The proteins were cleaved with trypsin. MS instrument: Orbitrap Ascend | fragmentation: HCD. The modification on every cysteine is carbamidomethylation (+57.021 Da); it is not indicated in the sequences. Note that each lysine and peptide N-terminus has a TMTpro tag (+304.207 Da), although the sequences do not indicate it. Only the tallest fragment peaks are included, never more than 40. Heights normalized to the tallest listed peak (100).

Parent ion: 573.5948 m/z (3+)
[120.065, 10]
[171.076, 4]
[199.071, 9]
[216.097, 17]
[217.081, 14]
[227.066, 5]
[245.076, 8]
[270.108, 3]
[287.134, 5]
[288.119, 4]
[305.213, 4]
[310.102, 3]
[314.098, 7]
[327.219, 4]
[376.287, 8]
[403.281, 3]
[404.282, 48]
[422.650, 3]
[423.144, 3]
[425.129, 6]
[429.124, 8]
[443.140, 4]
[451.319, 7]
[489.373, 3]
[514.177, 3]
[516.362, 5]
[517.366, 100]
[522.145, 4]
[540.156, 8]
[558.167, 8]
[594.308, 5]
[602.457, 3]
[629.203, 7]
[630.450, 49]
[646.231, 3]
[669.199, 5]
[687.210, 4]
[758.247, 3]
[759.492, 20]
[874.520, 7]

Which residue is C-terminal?
T, that is, threonine.

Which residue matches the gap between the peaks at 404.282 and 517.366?
The step is 113.084; leucine or isoleucine (L/I) has residue mass 113.084 and matches it.

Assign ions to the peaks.
y_1 (120.065); b_1 (404.282); b_2 (517.366); b_3 (630.450); b_4 (759.492); b_5 (874.520); y_2-H2O (216.097); y_2-NH3 (217.081); y_3-H2O (287.134); y_3-NH3 (288.119); y_6-H2O (646.231); a_1 (376.287); a_2 (489.373); a_3 (602.457); internal ED-H2O (227.066); internal ED (245.076); tag ion (305.213)

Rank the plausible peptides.
VLIEDT(+79.97)DDEANT, almost certain